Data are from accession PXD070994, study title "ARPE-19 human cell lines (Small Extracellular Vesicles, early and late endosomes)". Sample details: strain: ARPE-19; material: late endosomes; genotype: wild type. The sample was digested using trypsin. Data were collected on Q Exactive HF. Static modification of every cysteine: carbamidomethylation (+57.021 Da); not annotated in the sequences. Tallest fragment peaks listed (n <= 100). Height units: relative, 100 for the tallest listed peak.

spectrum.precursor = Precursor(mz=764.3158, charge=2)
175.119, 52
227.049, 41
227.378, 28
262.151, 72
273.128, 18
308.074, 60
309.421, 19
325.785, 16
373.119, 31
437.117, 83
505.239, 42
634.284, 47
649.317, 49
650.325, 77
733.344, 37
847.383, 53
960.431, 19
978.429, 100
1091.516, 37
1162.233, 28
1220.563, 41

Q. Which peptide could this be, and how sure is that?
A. CM[Oxidation]EIMNVEAGDSR
ID confidence: 99%

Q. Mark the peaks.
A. y1 (175.119); y2 (262.151); b2 (308.074); b3-CH4SO (373.119); b3 (437.117); y5 (505.239); y6 (634.284); y7 (733.344); y8 (847.383); y9-H2O (960.431); y9 (978.429); y10 (1091.516); y11 (1220.563)

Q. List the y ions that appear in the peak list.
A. y1, y2, y5, y6, y7, y8, y9, y10 and y11.